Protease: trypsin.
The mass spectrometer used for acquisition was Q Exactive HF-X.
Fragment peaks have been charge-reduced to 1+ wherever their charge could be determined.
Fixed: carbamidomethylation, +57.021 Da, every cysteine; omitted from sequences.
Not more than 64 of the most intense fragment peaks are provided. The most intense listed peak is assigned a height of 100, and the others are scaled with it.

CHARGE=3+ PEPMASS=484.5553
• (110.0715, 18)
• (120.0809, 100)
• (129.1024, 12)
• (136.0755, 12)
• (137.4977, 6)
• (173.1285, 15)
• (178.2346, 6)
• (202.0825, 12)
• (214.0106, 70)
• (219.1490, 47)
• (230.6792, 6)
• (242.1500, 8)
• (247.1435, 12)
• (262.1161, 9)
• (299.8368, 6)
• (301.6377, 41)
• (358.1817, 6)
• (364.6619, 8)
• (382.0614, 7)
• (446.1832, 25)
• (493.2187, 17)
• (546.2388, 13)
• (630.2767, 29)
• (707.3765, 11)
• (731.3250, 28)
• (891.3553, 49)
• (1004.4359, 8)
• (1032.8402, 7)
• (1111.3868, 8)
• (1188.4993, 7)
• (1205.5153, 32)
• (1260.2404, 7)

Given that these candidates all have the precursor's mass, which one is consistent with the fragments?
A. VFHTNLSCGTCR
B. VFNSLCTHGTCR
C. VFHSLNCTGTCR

VFNSLCTHGTCR, option B. Matched fragment ions of the b and y series: 3 for A, 9 for B and 3 for C.

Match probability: 99%
Assigned peaks: 120.0809 -> imm F, 891.3553 -> y7, 219.1490 -> a2, 1205.5153 -> y10, 630.2767 -> y5, 731.3250 -> y6, 446.1832 -> y7 2+, 110.0715 -> imm H, 493.2187 -> y4, 546.2388 -> y9 2+, 202.0825 -> int NS, 247.1435 -> b2, 262.1161 -> int FN, 1004.4359 -> y8